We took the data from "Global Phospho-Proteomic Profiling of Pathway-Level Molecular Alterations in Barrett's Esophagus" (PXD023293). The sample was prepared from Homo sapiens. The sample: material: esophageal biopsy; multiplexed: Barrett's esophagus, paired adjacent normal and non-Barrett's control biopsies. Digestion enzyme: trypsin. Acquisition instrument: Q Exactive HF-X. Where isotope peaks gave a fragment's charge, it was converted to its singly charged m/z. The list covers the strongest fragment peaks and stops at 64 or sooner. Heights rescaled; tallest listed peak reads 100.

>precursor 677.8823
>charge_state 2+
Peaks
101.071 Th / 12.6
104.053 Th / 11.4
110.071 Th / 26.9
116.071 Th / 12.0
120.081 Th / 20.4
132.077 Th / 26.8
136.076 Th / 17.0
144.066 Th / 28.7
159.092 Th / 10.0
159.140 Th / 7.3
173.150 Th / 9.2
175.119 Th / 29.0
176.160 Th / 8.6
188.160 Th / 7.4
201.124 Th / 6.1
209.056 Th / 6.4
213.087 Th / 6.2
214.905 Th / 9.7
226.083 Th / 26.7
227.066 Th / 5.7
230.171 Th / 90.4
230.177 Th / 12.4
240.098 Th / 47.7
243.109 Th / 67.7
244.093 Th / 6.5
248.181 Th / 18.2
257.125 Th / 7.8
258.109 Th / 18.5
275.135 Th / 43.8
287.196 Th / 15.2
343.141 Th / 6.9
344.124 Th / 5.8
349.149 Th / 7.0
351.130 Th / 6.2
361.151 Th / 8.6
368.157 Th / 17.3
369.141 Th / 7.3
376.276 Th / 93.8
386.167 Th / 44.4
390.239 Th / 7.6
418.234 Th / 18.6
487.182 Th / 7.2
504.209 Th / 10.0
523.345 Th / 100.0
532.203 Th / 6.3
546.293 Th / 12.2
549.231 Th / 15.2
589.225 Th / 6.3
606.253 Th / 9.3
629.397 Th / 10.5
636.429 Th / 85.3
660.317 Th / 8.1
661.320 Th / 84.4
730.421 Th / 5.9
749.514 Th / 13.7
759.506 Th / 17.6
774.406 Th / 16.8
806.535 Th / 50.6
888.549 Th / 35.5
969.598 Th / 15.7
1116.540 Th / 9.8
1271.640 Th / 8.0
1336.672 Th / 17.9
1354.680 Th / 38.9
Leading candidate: (+42.01)-TNQYGILFK(+229.16)
Confidence: confident, 99%
Mods: acetylation on the N-terminus and a TMT 6/10/11-plex tag on K9
Chemical formula: C61[13C]4H100N13[15N]O17
Precursor error: +0.4 ppm
Intensity explained: 55%
Backbone bonds with an ion: 8 of 8
From protein: Superkiller complex protein 8 (SKIC8, Q9GZS3)
Organism: Homo sapiens
Neutral mass: 1353.750 Da
Order not shown by the fragments: none
Fragment ions: 101.07 immonium Q | 116.07 a1 | 120.08 immonium F | 136.08 immonium Y | 144.07 b1 | 230.17 intact tag | 240.10 b2-H2O | 243.11 int. NQ | 258.11 b2 | 349.15 int. QYG | 368.16 b3-H2O | 369.14 b3-NH3 | 376.28 y1 | 386.17 b3 | 523.35 y2 | 532.20 b4-NH3 | 549.23 b4 | 589.23 b5-NH3 | 606.25 b5 | 636.43 y3 | 749.51 y4 | 806.54 y5 | 969.60 y6